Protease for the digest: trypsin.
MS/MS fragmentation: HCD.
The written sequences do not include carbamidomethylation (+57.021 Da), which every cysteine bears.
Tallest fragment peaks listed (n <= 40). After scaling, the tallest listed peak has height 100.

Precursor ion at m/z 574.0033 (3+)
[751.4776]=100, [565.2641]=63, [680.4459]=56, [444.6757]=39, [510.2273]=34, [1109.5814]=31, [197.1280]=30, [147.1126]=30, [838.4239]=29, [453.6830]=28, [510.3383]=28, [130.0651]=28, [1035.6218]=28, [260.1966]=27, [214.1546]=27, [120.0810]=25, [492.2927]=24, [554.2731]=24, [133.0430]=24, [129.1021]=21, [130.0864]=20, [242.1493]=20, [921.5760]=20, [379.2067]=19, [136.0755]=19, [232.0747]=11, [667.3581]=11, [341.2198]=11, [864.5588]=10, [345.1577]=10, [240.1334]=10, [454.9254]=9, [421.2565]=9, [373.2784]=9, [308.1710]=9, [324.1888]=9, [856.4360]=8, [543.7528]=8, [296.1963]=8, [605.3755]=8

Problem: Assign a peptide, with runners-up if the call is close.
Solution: QLVCALNGLAGIHIIK
Est. probability: 99%

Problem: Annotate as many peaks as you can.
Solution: 129.1021 y1-H2O, 130.0864 y1-NH3, 133.0430 Imm-C(cam), 147.1126 y1, 214.1546 a2, 232.0747 internal-CA, 242.1493 b2, 260.1966 y2, 308.1710 internal-GIH, 324.1888 b3-NH3, 341.2198 b3, 345.1577 internal-CAL, 373.2784 y3, 379.2067 internal-AGIH, 421.2565 internal-GIHI, 510.3383 y4, 554.2731 b5-H2O, 667.3581 b6-H2O, 680.4459 y6, 751.4776 y7, 838.4239 b8-H2O, 856.4360 b8, 864.5588 y8, 921.5760 y9, 1035.6218 y10

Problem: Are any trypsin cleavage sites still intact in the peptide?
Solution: Zero missed sites.